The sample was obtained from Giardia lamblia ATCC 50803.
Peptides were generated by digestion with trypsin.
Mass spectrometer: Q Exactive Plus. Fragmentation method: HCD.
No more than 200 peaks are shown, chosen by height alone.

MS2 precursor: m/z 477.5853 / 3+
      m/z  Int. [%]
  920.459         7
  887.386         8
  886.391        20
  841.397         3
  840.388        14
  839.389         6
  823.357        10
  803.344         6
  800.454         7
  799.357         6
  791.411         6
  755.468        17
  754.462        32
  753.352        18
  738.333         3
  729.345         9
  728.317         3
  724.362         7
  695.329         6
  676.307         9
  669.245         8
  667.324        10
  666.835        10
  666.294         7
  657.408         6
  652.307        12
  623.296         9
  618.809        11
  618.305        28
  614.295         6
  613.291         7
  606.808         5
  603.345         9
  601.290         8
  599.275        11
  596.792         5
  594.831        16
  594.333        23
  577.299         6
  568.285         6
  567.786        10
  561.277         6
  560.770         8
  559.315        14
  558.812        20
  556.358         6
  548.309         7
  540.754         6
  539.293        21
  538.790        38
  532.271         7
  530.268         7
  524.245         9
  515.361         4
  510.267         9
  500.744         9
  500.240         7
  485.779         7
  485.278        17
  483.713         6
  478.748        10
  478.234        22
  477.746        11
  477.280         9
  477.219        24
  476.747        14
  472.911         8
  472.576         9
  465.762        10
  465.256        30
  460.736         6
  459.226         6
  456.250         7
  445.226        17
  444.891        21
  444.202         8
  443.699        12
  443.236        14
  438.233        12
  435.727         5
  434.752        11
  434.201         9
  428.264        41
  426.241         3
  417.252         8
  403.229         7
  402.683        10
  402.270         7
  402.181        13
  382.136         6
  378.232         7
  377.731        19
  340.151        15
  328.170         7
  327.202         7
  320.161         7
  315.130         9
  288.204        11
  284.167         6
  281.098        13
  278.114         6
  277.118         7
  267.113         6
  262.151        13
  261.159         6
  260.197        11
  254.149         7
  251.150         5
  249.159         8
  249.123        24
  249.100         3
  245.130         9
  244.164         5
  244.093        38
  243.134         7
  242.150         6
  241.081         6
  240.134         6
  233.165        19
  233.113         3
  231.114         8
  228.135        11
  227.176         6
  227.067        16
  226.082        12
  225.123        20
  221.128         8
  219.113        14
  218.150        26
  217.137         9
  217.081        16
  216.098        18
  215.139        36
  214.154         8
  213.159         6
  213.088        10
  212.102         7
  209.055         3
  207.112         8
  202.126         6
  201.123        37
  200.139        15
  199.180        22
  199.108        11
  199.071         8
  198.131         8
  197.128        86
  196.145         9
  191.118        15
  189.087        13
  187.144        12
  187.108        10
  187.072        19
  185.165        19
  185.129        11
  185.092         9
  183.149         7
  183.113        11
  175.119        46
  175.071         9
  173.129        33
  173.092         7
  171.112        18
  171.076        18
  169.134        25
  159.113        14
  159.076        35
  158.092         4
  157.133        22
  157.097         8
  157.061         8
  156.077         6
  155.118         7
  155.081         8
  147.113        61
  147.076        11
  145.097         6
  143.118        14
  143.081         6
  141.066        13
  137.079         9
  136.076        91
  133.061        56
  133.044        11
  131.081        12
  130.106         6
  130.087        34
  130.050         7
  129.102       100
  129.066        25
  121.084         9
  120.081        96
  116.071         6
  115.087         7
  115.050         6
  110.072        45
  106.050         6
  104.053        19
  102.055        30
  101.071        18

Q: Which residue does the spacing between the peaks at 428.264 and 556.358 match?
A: Delta = 128.094; match: lysine (K) (residue mass 128.095).

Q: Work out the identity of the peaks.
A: 101.071 [imm(Q)] | 120.081 [imm(F)] | 121.084 [imm(F) isotope] | 158.092 [y1-NH3] | 175.119 [y1] | 216.098 [a2] | 226.082 [b2-H2O] | 227.067 [b2-NH3] | 244.093 [b2] | 315.130 [b3] | 377.731 [y7++] | 378.232 [y7++ isotope] | 426.241 [y8-NH3++] | 428.264 [y4] | 434.752 [y8++] | 485.278 [y9++] | 485.779 [y9++ isotope] | 556.358 [y5] | 558.812 [y10++] | 559.315 [y10++ isotope] | 594.333 [y11++] | 594.831 [y11++ isotope] | 657.408 [y6] | 754.462 [y7] | 755.468 [y7 isotope]

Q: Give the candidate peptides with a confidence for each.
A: DQAFTNPTKPVGR (0.99)
Another precursor seems to contribute: ELDALSAEHEDAK (3+, m/z 476.56): 147.113 [y1] | 218.150 [y2] | 243.134 [b2] | 599.275 [y5] | 728.317 [y6] | 799.357 [y7] | 886.391 [y8]